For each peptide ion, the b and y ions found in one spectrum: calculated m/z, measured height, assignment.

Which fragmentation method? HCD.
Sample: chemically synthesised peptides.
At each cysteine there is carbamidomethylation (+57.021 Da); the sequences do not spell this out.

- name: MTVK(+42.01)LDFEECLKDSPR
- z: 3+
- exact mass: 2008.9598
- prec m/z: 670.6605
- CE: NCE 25
#Peak m/z|Rel. Int.|Annotation
233.095|22|b2
272.172|1|y2
332.164|3|b3
359.204|10|y3
438.224|3|y7(2+)
474.231|4|y4
502.269|15|b4
502.745|5|y8(2+)
567.266|4|y9(2+)
602.326|4|y5
615.353|5|b5
640.801|16|y10(2+)
698.314|60|y11(2+)
715.410|3|y6
730.380|3|b6
754.856|100|y12(2+)
839.909|86|y13(2+)
875.440|4|y7
889.443|60|y14(2+)
939.967|28|y15(2+)
1004.483|3|y8
1006.491|1|b8
1133.526|1|y9
1280.594|1|y10
1395.621|3|y11
1508.705|1|y12

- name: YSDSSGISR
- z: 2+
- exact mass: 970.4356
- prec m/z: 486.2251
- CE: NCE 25
#Peak m/z|Rel. Int.|Annotation
175.119|2|y1
251.103|46|b2
262.151|9|y2
366.130|9|b3
375.235|3|y3
404.693|1|y8(2+)
432.257|21|y4
453.162|5|b4
519.289|26|y5
540.194|2|b5
606.321|36|y6
721.348|100|y7
808.380|71|y8

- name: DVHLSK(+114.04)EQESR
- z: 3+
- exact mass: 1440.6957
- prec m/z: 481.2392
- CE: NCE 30
#Peak m/z|Rel. Int.|Annotation
175.119|10|y1
215.103|8|b2
262.151|58|y2
352.162|67|b3
391.194|94|y3
397.711|3|b6(2+)
445.720|8|y6(2+)
462.233|93|b7(2+)
465.246|29|b4
489.236|20|y7(2+)
519.252|100|y4
545.778|12|y8(2+)
552.278|26|b5
614.307|37|y9(2+)
648.295|63|y5
794.416|5|b6
923.458|4|b7
977.465|14|y7

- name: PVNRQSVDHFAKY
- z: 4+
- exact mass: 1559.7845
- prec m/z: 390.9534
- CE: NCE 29
#Peak m/z|Rel. Int.|Annotation
182.081|96|y1
197.128|24|b2
234.140|8|b4(2+)
264.644|16|y4(2+)
298.169|7|b5(2+)
310.176|39|y2
311.171|8|b3
333.174|39|y5(2+)
341.685|18|b6(2+)
345.177|27|b9(3+)
381.213|34|y3
390.687|14|y6(2+)
394.200|11|b10(3+)
417.547|1|y10(3+)
417.879|11|b11(3+)
440.222|15|y7(2+)
448.733|66|b8(2+)
455.562|62|y11(3+)
460.577|11|b12(3+)
483.738|5|y8(2+)
488.585|100|y12(3+)
517.262|39|b9(2+)
528.282|35|y4
590.797|8|b10(2+)
595.331|1|b5
626.315|7|b11(2+)
665.341|5|y5
682.363|3|b6
682.839|4|y11(2+)
780.367|4|y6
879.436|1|y7
896.458|19|b8

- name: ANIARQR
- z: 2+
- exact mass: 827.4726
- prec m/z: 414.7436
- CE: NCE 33
#Peak m/z|Rel. Int.|Annotation
175.119|100|y1
186.087|85|b2
265.662|5|y4(2+)
299.171|13|b3
303.178|18|y2
322.204|13|y5(2+)
379.225|20|y6(2+)
459.279|4|y3
526.310|16|b5
530.316|11|y4
643.400|5|y5
757.443|2|y6

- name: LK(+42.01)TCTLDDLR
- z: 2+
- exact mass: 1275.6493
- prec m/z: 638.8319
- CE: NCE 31
#Peak m/z|Rel. Int.|Annotation
175.119|5|y1
284.197|31|b2
288.203|13|y2
385.245|9|b3
403.230|8|y3
497.237|1|y8(2+)
518.257|6|y4
582.290|7|y9(2+)
631.341|8|y5
732.389|15|y6
892.419|26|y7
993.467|100|y8
1163.573|4|y9

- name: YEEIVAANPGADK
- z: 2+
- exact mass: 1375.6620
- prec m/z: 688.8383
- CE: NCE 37
#Peak m/z|Rel. Int.|Annotation
147.113|2|y1
262.140|7|y2
293.113|72|b2
333.177|6|y3
390.198|6|y4
422.156|45|b3
487.251|100|y5
535.240|4|b4
601.294|15|y6
672.331|14|y7
743.368|28|y8
842.437|24|y9
955.521|5|y10
1084.563|4|y11

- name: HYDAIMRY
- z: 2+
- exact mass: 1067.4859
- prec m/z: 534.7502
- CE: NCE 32
#Peak m/z|Rel. Int.|Annotation
182.081|12|y1
301.130|36|b2
338.182|2|y2
416.156|6|b3
444.213|4|b7(2+)
469.223|5|y3
487.194|6|b4
582.307|4|y4
600.278|5|b5
653.344|42|y5
731.318|2|b6
768.371|100|y6
931.434|84|y7

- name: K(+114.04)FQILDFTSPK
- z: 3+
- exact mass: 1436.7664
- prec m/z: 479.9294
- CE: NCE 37
#Peak m/z|Rel. Int.|Annotation
147.113|17|y1
244.166|100|y2
259.640|2|b3(2+)
331.198|39|y3
390.214|34|b2
432.245|24|y4
518.272|84|b3
579.314|33|y5
631.356|51|b4
694.341|79|y6
744.440|1|b5
807.425|23|y7
859.467|2|b6
920.509|6|y8